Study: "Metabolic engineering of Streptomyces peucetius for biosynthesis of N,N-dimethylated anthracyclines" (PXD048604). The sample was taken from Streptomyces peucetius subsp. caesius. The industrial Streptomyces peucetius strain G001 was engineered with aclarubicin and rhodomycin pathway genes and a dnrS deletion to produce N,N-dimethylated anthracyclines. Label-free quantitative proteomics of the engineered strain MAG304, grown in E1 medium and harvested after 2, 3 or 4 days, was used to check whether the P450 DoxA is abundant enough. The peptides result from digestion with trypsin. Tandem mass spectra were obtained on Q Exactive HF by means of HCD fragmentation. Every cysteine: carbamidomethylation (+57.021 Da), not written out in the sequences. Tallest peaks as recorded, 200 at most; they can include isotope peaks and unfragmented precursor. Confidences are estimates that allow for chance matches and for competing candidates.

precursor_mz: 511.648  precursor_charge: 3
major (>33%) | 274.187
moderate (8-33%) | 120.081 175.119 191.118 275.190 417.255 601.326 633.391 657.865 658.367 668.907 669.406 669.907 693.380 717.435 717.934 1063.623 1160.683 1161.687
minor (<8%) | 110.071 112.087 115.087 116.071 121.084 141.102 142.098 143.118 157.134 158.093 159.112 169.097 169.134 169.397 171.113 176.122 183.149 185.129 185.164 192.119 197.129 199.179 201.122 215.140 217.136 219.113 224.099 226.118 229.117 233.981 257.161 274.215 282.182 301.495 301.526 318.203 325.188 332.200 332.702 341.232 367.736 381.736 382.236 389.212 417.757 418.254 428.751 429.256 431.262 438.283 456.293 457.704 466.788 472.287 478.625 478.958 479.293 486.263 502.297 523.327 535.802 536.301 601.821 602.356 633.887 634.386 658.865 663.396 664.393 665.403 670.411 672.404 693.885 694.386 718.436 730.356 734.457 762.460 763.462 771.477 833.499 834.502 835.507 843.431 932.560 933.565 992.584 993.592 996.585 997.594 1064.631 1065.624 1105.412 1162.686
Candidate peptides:
* VPALRPQVAVLDVR [confident]
Monoisotopic mass: 1531.9198 Da | Explained intensity: 59% | Bonds covered: 11 of 13 | Measured neutral mass: 1531.922 Da
Fragment assignments: 112.087 [imm(R-NH3)] | 141.102 [int PA-CO] | 143.118 [int VA-CO] | 157.134 [int AL-CO] | 158.093 [y1-NH3] | 169.097 [int PA] | 169.134 [a2] | 171.113 [int VA] | 175.119 [y1] | 176.122 [y1 isotope] | 185.129 [int AL] | 197.129 [b2] | 201.122 [int LD-CO] | 226.118 [int PQ] | 229.117 [int LD] | 257.161 [y2-NH3] | 274.187 [y2] | 275.190 [y2 isotope] | 282.182 [int PAL] | 325.188 [int PQV] | 341.232 [int ALR] | 381.736 [b7++] | 382.236 [b7++ isotope] | 389.212 [y3] | 431.262 [b8++] | 438.283 [int PALR] | 466.788 [b9++] | 478.625 [y13+++] | 478.958 [y13+++ isotope] | 479.293 [y13+++ 2nd isotope] | 502.297 [y4] | 633.391 [y11++] | 633.887 [y11++ isotope] | 634.386 [y11++ 2nd isotope] | 663.396 [int PALRPQ] | 664.393 [int PALRPQ isotope] | 668.907 [y12++] | 669.406 [y12++ isotope] | 669.907 [y12++ 2nd isotope] | 670.411 [y12++ 3rd isotope] | 672.404 [y6] | 717.435 [y13++] | 717.934 [y13++ isotope] | 718.436 [y13++ 2nd isotope] | 762.460 [b7] | 763.462 [b7 isotope] | 771.477 [y7] | 932.560 [b9] | 933.565 [b9 isotope] | 996.585 [y9] | 997.594 [y9 isotope]